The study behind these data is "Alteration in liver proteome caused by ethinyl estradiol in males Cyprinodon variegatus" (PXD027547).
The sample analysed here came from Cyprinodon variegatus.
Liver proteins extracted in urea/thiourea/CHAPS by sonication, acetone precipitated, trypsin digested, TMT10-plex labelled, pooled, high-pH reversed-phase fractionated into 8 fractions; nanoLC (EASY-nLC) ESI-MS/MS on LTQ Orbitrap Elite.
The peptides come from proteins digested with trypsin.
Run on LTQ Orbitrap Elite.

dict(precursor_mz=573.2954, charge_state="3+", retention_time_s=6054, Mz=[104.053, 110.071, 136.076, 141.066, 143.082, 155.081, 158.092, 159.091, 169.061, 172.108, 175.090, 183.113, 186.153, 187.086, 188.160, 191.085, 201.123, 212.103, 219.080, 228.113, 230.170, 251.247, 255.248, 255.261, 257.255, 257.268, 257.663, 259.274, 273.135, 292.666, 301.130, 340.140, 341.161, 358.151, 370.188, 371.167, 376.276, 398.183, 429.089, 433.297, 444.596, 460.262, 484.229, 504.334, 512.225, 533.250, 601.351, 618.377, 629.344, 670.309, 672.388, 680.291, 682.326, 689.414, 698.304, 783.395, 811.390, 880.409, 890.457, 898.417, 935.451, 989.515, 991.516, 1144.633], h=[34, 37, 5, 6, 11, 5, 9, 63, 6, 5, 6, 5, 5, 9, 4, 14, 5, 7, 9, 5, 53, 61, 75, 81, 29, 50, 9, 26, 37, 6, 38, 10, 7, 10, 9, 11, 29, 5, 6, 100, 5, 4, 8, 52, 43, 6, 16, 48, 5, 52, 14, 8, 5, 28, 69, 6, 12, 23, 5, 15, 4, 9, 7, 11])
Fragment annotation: 376.276 = y1, 433.297 = y2, 504.334 = y3, 618.377 = y4, 689.414 = y5, 301.130 = b2, 358.151 = b3, 512.225 = b5, 698.304 = b6, 811.390 = b7, 898.417 = b8, 601.351 = y4-NH3, 672.388 = y5-NH3, 890.457 = y7-NH3, 340.140 = b3-H2O, 680.291 = b6-H2O, 880.409 = b8-H2O, 273.135 = a2, 484.229 = a5, 670.309 = a6, 783.395 = a7, 155.081 = GP internal, 183.113 = LS-H2O internal, 191.085 = SM-CO internal, 201.123 = LS internal, 212.103 = GPG internal, 219.080 = SM internal, 341.161 = PGW internal, 398.183 = GPGW internal, 104.053 = M immonium, 110.071 = H immonium, 136.076 = Y immonium, 159.091 = W immonium, 230.170 = tag ion
Call: HYGPGWLSMANAGK[+229.1629]
Posterior probability: 99%
PTMs: a TMT 6/10/11-plex tag on K14
Elemental formula: C75[13C]4H117N20[15N]O20S
Precursor error: +2.0 ppm
Matched intensity: 64%
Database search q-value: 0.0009
Observed mass: 1716.864 Da